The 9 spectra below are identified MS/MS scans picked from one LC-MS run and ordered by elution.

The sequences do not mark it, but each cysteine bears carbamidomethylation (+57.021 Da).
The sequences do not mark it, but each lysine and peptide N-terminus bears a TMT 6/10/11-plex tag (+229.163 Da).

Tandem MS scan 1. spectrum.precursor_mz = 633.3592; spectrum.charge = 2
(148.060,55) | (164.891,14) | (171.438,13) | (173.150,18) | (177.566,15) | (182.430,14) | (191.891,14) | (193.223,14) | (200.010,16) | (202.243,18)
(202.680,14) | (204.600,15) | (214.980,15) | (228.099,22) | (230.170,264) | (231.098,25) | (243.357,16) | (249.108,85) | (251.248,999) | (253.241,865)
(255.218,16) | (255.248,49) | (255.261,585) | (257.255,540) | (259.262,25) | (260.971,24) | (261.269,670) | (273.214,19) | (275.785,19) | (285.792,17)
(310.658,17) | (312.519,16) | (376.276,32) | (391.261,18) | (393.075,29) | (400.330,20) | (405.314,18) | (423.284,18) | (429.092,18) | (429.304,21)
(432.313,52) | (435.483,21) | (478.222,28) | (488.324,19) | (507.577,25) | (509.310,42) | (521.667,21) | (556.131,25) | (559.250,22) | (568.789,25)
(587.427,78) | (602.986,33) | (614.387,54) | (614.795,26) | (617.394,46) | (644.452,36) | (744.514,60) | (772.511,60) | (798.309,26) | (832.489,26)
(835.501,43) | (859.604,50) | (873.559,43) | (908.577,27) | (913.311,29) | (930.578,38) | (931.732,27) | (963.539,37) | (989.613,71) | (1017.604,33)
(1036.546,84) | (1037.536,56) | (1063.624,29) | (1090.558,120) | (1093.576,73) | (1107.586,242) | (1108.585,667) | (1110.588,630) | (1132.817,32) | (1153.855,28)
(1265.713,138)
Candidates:
* KGQTGSTE (90%)
Matched peaks:
148.06: y(1)
230.17: cleaved tag
231.10: y(2)-H2O
249.11: y(2)
509.31: b(6)++
587.43: b(1)
644.45: b(2)
744.51: a(3)
772.51: b(3)
873.56: b(4)
930.58: b(5)
989.61: a(6)
1017.60: b(6)
1265.71: precursor

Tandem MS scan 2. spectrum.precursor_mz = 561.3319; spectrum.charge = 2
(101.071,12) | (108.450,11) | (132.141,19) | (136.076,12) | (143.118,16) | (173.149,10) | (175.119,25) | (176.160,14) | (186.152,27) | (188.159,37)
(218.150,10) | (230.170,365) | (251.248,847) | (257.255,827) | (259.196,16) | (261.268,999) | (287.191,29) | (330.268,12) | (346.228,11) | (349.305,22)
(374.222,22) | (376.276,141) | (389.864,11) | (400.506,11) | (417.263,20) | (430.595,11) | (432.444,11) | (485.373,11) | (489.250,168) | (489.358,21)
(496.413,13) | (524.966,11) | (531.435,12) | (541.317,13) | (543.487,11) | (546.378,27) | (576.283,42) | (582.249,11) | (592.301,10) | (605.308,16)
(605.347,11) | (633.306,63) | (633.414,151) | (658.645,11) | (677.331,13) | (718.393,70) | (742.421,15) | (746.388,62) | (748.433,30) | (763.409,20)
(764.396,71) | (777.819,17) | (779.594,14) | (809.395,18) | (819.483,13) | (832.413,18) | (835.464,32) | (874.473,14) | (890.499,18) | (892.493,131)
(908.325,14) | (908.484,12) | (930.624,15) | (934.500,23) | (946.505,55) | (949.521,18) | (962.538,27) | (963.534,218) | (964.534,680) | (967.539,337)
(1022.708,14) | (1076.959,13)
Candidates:
* GSDSGLK (90%)
Matched peaks:
230.17: cleaved tag
259.20: a(1)
287.19: b(1)
346.23: a(2)
374.22: b(2)
376.28: y(1)
489.25: b(3)
489.36: y(2)
546.38: y(3)
576.28: b(4)
605.31: a(5)
633.31: b(5)
633.41: y(4)
718.39: a(6)
746.39: b(6)
748.43: y(5)
835.46: y(6)

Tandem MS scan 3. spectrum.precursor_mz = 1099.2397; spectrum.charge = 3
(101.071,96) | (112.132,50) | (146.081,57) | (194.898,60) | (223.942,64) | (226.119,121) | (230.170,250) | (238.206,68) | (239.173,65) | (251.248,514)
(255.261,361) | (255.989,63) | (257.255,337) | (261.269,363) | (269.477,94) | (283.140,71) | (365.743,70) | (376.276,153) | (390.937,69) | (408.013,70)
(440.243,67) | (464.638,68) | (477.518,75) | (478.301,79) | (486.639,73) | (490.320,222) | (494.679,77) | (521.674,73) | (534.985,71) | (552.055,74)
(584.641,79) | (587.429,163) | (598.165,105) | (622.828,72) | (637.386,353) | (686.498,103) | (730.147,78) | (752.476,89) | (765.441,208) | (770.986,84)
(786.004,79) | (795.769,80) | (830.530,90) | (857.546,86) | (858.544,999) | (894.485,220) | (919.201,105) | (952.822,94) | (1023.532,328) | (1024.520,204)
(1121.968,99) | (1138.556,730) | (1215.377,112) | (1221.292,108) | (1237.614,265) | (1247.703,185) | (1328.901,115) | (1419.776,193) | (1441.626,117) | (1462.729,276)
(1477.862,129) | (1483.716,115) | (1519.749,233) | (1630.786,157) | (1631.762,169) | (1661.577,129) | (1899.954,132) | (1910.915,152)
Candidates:
* KVGDPYETATQQGPQVDEEQFNK (99%)
Matched peaks:
101.07: immonium Q
226.12: PQ internal
230.17: cleaved tag
283.14: QGP internal
376.28: y(1)
478.30: b(5)++
490.32: y(2)
587.43: b(1)
637.39: y(3)
686.50: b(2)
765.44: y(4)
858.54: b(4)
894.49: y(5)
1023.53: y(6)
1138.56: y(7)
1237.61: y(8)
1247.70: b(7)
1419.78: b(9)
1462.73: y(10)
1519.75: y(11)
1630.79: y(12)-NH3

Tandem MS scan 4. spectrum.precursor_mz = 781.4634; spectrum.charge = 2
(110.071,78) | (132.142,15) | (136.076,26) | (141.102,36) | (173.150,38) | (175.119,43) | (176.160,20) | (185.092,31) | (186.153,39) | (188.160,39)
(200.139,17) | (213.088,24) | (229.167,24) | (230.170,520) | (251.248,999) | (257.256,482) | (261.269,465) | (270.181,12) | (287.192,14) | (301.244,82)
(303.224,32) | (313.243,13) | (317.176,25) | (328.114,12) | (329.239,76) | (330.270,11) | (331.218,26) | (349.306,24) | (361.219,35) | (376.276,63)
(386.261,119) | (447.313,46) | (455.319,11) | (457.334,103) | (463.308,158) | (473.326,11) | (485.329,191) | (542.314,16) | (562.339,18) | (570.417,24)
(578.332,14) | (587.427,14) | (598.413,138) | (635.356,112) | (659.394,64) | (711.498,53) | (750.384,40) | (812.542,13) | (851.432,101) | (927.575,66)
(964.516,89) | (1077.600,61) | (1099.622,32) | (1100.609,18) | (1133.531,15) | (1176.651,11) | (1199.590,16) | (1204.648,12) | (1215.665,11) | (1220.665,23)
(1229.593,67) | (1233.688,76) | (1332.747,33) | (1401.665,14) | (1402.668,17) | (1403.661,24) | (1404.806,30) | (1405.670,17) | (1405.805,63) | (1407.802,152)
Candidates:
* VGVIITDGDSK (99%)
Matched peaks:
230.17: cleaved tag
270.18: GVI internal
301.24: a(1)
329.24: b(1)
376.28: y(1)
386.26: b(2)
457.33: a(3)
463.31: y(2)
485.33: b(3)
570.42: a(4)
578.33: y(3)
598.41: b(4)
635.36: y(4)
711.50: b(5)
750.38: y(5)
812.54: b(6)
851.43: y(6)
927.58: b(7)
964.52: y(7)
1077.60: y(8)
1099.62: b(9)
1233.69: y(10)

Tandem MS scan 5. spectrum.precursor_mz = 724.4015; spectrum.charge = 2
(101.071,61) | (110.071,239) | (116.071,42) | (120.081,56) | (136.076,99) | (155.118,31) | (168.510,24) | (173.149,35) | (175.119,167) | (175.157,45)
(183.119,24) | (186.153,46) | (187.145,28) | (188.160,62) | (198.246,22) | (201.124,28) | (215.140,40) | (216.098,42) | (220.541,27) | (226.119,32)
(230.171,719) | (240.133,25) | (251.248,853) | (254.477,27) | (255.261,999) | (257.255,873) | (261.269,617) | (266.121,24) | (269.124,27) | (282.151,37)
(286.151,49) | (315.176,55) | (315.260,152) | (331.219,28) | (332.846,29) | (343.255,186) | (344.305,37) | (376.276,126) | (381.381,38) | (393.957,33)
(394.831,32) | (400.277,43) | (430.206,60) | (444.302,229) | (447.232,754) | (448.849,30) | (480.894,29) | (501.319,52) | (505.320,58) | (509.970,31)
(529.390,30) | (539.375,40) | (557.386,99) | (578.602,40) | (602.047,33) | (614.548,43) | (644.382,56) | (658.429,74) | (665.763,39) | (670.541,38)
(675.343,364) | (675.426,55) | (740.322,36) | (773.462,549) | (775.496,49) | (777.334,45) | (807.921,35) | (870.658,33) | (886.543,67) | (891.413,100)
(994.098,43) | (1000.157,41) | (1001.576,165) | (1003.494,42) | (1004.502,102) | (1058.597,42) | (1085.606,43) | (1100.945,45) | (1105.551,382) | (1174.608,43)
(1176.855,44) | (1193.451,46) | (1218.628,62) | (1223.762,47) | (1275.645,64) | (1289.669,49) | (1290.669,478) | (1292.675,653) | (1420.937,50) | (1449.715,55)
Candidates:
* LTITDLDGSQR (99%)
Matched peaks:
101.07: immonium Q
175.12: y(1)
230.17: cleaved tag
286.15: y(2)-NH3
315.26: a(1)
343.26: b(1)
430.21: y(4)-NH3
444.30: b(2)
447.23: y(4)
529.39: a(3)
539.38: b(3)-H2O
557.39: b(3)
658.43: b(4)
675.34: y(6)
773.46: b(5)
886.54: b(6)
891.41: y(8)
1001.58: b(7)
1004.50: y(9)
1058.60: b(8)
1105.55: y(10)

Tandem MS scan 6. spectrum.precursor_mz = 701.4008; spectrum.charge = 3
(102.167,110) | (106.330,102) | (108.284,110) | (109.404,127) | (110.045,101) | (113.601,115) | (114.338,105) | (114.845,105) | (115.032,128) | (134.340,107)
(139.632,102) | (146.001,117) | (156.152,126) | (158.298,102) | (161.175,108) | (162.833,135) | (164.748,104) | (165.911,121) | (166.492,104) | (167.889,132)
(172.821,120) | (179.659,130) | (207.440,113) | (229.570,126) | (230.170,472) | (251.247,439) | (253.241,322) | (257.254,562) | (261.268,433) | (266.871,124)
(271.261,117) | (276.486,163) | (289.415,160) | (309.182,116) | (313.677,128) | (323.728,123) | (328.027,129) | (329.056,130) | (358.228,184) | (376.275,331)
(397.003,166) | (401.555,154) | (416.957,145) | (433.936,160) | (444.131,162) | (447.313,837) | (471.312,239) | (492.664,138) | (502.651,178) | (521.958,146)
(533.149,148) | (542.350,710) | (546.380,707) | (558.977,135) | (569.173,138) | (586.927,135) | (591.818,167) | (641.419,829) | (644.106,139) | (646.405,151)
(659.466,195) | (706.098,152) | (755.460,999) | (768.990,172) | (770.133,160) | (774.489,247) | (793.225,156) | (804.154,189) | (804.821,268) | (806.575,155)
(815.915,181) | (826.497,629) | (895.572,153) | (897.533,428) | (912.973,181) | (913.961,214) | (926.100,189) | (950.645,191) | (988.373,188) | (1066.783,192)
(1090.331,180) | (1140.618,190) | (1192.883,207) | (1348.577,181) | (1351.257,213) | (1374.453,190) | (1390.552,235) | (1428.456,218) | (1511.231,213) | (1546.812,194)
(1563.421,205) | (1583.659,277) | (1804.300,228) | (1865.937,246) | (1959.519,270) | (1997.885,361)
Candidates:
* QLAVNAAQDSTDLVAK (99%)
Matched peaks:
230.17: cleaved tag
358.23: b(1)
376.28: y(1)
447.31: y(2)
471.31: b(2)
542.35: b(3)
546.38: y(3)
641.42: b(4)
659.47: y(4)
755.46: b(5)
774.49: y(5)
826.50: b(6)
897.53: b(7)
1140.62: b(9)

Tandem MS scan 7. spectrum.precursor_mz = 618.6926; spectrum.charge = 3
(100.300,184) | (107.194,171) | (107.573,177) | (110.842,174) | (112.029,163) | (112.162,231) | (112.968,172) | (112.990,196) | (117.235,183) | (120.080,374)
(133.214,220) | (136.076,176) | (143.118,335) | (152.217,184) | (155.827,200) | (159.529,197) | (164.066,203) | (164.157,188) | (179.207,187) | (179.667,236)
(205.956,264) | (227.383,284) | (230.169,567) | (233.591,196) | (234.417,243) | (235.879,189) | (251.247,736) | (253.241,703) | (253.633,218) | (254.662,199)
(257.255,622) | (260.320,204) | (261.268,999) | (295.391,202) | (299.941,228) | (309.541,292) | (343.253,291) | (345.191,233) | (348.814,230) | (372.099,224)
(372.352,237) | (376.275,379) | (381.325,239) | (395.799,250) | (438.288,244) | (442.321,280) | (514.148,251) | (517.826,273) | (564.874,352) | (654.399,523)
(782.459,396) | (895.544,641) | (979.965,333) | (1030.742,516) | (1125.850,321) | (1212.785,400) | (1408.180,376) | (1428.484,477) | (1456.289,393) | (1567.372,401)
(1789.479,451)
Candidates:
* LVPDQLPEEVEK (90%)
Matched peaks:
230.17: cleaved tag
343.25: b(1)
376.28: y(1)
442.32: b(2)
654.40: b(4)
782.46: b(5)
895.54: b(6)

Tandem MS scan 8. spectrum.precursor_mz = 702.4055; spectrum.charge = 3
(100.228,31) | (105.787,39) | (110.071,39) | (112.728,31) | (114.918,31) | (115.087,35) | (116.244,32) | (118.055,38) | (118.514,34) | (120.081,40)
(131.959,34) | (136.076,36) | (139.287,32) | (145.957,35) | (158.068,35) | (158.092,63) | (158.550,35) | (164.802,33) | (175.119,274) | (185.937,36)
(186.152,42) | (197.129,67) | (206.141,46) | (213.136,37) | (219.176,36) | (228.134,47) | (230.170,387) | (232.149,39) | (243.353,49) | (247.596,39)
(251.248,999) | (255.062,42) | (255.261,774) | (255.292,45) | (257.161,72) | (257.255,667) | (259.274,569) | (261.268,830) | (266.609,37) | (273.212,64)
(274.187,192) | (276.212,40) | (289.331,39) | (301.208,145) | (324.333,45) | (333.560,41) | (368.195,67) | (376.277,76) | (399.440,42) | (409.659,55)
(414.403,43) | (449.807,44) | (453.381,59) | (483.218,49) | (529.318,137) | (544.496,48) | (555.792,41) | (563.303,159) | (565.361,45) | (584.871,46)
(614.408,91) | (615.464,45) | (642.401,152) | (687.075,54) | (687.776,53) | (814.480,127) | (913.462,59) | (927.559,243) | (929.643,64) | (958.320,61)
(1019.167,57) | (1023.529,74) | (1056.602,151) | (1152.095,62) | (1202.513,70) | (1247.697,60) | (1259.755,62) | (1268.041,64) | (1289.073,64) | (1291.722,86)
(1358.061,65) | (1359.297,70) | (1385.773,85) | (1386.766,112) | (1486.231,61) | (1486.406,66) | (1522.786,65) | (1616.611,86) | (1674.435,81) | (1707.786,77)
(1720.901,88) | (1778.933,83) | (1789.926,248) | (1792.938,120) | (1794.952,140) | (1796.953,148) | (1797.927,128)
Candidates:
* AFDEKEIALLNEVR (99%)
Matched peaks:
120.08: immonium F
158.09: y(1)-NH3
175.12: y(1)
230.17: cleaved tag
257.16: y(2)-NH3
273.21: a(1)
274.19: y(2)
301.21: b(1)
563.30: b(3)
814.48: y(7)
927.56: y(8)
1056.60: y(9)
1291.72: b(7)

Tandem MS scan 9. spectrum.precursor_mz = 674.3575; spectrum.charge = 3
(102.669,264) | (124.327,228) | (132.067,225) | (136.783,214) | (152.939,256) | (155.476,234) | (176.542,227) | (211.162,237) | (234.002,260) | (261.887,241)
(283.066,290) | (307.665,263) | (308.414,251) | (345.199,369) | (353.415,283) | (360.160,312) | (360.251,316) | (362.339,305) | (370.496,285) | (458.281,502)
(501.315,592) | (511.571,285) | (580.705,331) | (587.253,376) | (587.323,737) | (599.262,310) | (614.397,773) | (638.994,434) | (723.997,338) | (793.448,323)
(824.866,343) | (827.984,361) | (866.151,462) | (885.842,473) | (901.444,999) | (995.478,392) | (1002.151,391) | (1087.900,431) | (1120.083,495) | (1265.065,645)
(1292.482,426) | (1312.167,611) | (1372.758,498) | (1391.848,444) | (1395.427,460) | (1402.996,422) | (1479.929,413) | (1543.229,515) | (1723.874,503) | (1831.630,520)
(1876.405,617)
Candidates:
* DIEQADFDMLLVNLR (90%)
Matched peaks:
345.20: b(1)
458.28: b(2)
501.32: y(4)
587.32: b(3)
614.40: y(5)
901.44: b(6)

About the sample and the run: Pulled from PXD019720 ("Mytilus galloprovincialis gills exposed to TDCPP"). organism=Mytilus galloprovincialis. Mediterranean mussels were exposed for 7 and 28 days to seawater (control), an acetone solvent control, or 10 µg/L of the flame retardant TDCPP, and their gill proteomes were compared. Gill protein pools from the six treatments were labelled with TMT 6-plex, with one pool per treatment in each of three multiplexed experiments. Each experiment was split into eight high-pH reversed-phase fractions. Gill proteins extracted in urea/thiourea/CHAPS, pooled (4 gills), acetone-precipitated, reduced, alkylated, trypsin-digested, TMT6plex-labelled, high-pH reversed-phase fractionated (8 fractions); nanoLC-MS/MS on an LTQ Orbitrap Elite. The sample: run type: fraction series; material: gills; mixed conditions: control, solvent control (acetone) and TDCPP 10 µg/L at 7 and 28 days; extract: high pH reversed-phase peptide fraction; fraction: fraction 4. Proteolysis: trypsin. Instrument of acquisition: LTQ Orbitrap Elite.